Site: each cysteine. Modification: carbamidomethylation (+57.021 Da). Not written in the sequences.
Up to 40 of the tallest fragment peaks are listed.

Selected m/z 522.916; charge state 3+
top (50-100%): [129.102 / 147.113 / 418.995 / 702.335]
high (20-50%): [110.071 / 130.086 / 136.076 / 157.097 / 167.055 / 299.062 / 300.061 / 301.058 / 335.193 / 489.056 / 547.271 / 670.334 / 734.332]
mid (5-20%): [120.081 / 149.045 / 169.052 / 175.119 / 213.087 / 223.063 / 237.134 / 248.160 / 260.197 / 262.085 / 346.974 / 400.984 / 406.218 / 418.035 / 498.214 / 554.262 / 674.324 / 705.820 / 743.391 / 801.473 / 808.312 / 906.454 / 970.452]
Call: VGGM(+15.99)VHYM(+15.99)LPDSTK
ID confidence: 99%
PTMs: oxidation on M4 and oxidation on M8
Molecular formula: C67H107N17O22S2
Monoisotopic mass: 1565.7218 Da
Explained intensity: 50%
Cleavages seen: 8 of 13
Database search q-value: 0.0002
Source protein: Probable chemoreceptor glutamine deamidase CheD (cheD, C7GBT1)
Location: 41-54
Taxon: Roseburia intestinalis
Precursor neutral mass: 1565.726 Da
Residues the ladder does not order: G3-V5, Y7-L9, P10-D11
Peak labels: y(1) (147.11), y(2) (248.16), y(3) (335.19), y(5) (547.27), y(8) (970.45), y(9)²⁺ (554.26), y(12)²⁺ (705.82), y(13)²⁺ (734.33), b(2) (157.10), y(1)-NH3 (130.09), y(7)-CH4SO (743.39), y(8)-CH4SO (906.45), y(13)-CH4SO²⁺ (702.34), a(2) (129.10), GGM(+15.99) internal (262.09), Imm-H (110.07), Imm-Y (136.08)

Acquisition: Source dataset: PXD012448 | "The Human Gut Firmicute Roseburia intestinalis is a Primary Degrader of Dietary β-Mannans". The sample material stems from Roseburia intestinalis L1-82. Sample conditions: strain: L1-82; genome: PRJNA30005; medium: YCFA with 0.5% acetylated galactoglucomannan; time: mid-exponential phase. Proteins were proteolysed with trypsin. The instrument was Q Exactive, and the fragmentation method was HCD.